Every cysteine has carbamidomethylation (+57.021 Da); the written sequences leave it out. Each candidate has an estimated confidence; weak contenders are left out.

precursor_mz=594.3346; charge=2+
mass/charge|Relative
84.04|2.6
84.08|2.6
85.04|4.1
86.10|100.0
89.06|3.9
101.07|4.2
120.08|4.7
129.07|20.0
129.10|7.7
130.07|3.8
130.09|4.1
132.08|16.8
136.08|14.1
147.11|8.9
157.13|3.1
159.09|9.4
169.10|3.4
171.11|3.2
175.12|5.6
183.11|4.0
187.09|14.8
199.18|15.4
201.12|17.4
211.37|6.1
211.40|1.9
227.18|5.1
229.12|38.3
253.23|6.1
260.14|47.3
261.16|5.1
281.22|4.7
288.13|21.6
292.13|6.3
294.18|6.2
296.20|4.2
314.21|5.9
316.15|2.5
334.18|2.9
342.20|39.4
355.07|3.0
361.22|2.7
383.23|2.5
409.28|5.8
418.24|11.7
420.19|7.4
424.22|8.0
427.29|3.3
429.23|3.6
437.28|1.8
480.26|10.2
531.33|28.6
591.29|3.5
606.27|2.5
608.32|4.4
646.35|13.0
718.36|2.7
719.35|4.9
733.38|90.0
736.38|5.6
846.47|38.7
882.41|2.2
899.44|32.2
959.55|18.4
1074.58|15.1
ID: IDLISDLGSVR
Conf.: confident
Runners-up: none close
Modifications: none
Elemental formula: C51H90N14O18
Calculated monoisotopic mass: 1186.6558 Da
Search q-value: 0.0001
From protein: Slr0667 protein (slr0667, P74584)
Measured neutral mass: 1186.655 Da
Marked peaks: 175.12 -> y1, 361.22 -> y3, 418.24 -> y4, 531.33 -> y5, 646.35 -> y6, 733.38 -> y7, 846.47 -> y8, 959.55 -> y9, 1074.58 -> y10, 229.12 -> b2, 342.20 -> b3, 437.28 -> b4-H2O, 201.12 -> a2, 314.21 -> a3, 171.11 -> int(LG), 199.18 -> int(LI-CO), 227.18 -> int(LI), 316.15 -> int(ISD), 429.23 -> int(DLIS), 86.10 -> imm L/I
Likely co-fragmented peptide: TWYQQWFK/2 at m/z 593.79, with 147.11 -> y1, 288.13 -> b2, 294.18 -> y2, 480.26 -> y3, 608.32 -> y4, 736.38 -> y5, 899.44 -> y6

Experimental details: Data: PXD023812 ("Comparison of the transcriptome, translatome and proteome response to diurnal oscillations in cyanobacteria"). Origin (species): Synechocystis sp. PCC 6803 substr. GT-I. Conditions of this sample: strain: PCC 6803 substrain GT-I; material: cells; medium: BG-11; setting: turbidostat photobioreactor, artificial day-night light regime, 7% CO2. Proteins were cut into peptides with trypsin. Fragmentation by HCD; spectra measured on Q Exactive HF.